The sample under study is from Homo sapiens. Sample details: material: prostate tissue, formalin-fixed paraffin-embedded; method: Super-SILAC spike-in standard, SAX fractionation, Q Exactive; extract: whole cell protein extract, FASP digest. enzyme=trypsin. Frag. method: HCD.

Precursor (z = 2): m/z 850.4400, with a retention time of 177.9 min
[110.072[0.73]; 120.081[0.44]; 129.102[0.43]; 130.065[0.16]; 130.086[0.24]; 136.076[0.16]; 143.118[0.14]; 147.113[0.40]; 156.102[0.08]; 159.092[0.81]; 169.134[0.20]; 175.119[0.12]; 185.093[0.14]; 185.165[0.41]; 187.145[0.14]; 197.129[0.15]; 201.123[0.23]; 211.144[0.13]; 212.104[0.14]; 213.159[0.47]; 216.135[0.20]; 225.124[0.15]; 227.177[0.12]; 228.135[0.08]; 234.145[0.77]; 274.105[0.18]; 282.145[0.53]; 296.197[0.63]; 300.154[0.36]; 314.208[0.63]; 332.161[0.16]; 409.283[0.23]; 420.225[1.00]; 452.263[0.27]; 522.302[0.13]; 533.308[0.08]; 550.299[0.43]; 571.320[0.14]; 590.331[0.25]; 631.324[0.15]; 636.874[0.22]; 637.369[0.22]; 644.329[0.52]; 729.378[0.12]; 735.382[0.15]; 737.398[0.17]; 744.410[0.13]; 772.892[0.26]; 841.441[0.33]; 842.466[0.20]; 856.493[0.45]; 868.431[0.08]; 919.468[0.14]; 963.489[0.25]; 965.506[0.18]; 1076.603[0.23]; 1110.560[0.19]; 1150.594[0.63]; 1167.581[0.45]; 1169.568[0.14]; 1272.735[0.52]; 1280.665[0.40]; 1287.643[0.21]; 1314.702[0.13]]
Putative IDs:
1. [Acetyl]-LSGLHGQDLFGIWSK: 99%
Modified residues: acetylation on the N-terminus | Theoretical neutral mass: 1698.8730 Da | Mass error: -4.4 ppm | Stretches of unproven order: G6-Q7, D8-L9
Annotated peaks:
y1: 147.113
y2: 234.145
y3: 420.225
y4: 533.308
y5: 590.331
y6: 737.398
y8: 965.506
y10: 1150.594
y11: 1287.643
y11^2: 644.329
y13^2: 729.378
y14^2: 772.892
b1: 156.102
b3: 300.154
b5: 550.299
b7: 735.382
b9: 963.489
b10: 1110.560
b11: 1167.581
b12: 1280.665
y1-H2O: 129.102
y1-NH3: 130.086
y2-H2O: 216.135
b2-H2O: 225.124
b3-H2O: 282.145
a5: 522.302
precursor-H2O^2: 841.441
immonium H: 110.072
immonium F: 120.081
immonium W: 159.092